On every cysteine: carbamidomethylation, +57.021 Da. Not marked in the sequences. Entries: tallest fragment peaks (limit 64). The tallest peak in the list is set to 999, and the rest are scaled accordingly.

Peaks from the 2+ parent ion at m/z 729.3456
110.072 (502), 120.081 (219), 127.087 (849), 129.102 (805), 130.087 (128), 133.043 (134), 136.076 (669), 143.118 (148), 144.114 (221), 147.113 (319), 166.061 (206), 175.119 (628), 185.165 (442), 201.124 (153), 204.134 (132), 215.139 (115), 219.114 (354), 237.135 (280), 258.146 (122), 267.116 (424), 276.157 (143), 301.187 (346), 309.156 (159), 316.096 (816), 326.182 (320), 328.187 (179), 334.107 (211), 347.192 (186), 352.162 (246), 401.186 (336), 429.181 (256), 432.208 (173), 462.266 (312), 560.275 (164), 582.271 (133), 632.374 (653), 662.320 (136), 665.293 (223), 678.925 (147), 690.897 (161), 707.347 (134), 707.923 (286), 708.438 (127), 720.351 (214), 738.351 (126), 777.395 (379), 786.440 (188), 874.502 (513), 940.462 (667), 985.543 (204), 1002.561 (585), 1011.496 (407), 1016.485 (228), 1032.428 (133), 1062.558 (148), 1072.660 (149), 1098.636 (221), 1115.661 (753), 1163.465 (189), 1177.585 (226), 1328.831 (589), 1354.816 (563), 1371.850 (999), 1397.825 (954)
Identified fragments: b3-H2O 316.096, y1-H2O 129.102, imm(Y) 136.076, y8 940.462, y9 1011.496, y7 777.395, y1 147.113, b4-H2O 429.181, b3 334.107, y3 347.192, y2 276.157, y1-NH3 130.087, y2-H2O 258.146
Matches:
1. EGM[Oxidation]LAYSETIAEK (0.99)
Mods: oxidation on M3 | Formula: C62H100N14O24S | Calculated monoisotopic mass: 1456.6756 Da | Explained intensity: 24% | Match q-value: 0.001 | Protein match: Protein-glutamate methylesterase/protein-glutamine glutaminase (cheB, A0A7H8UFU2) | Residues: 114-126 | Measured neutral mass: 1456.677 Da

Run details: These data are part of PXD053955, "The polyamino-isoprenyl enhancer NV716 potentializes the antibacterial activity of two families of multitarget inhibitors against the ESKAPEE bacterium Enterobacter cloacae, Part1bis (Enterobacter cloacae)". Organism: Enterobacter cloacae. Conditions of this sample: strain: ATCC 23355; material: cell lysate; extract: streptavidin enrichment of click-labelled proteins. Digestion protease: trypsin. Instrument for these spectra: Q Exactive Plus. Note that fragments of known charge are reported as if singly charged.